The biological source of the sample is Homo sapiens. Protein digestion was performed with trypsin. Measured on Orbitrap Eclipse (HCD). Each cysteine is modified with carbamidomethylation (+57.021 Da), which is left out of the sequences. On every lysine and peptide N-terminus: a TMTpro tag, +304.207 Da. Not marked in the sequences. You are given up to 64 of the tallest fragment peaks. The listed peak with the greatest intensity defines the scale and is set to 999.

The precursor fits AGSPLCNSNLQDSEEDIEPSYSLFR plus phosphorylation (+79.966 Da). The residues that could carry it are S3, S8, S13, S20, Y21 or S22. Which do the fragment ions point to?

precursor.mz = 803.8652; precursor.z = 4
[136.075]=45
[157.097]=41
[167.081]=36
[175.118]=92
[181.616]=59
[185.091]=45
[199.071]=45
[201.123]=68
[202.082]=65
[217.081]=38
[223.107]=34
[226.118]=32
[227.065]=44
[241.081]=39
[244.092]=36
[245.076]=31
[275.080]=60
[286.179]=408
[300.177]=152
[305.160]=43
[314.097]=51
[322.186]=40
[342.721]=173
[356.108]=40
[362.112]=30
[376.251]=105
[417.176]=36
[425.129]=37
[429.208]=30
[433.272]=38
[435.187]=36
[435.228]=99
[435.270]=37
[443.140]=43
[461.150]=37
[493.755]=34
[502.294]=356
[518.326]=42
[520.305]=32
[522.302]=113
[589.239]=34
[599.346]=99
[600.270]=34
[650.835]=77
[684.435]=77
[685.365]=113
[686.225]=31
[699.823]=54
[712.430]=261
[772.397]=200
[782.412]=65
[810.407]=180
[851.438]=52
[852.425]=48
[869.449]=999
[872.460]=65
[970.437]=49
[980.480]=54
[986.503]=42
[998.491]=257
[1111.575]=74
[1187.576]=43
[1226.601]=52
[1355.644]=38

The modified residue is S3: AGS[Phospho]PLCNSNLQDSEEDIEPSYSLFR. Modification at S3 explains b3 at 600.270, b5 at 810.407 and b6 at 970.437; modification at S8 does not. S3 fits b3 at 600.270, b5 at 810.407 and b6 at 970.437; the alternative, S13, fails to. Localization to S3 is in line with y6 at 772.397, y7 at 869.449 and y8 at 998.491; localization to S20 is not.

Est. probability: 99%
Assigned peaks: y1 +R 175.118, y2 +F 322.186, y3 +L 435.270, y4 +S 522.302, y5 +Y 685.365, y6 +S 772.397, y7 +P 869.449, y7 2+ 435.228, y8 +E 998.491, y9 +I 1111.575, y10 +D 1226.601, y11 +E 1355.644, b1 +A 376.251, b2 +G 433.272, b3 +S[Phospho] 600.270, b5 +PL 810.407, b6 +C 970.437, y2-NH3 305.160, y7-H2O 851.438, y7-NH3 852.425, y8-H2O 980.480, b3-H3PO4 502.294, b4-H3PO4 599.346, b5-H3PO4 712.430, b6-H3PO4 872.460, b7-H3PO4 986.503, b9-H3PO4 1187.576, a5 782.412, internal-PS-CO 157.097, internal-PS-H2O 167.081, internal-PS 185.091, internal-SE-H2O 199.071, internal-SL 201.123, internal-NS 202.082, internal-SE 217.081, internal-ED-H2O 227.065, internal-QD 244.092, internal-ED 245.076, internal-CN 275.080, internal-CNS 362.112, internal-NSNL 429.208, internal-PSYS 435.187, internal-DSEE 461.150, imm(Y) 136.075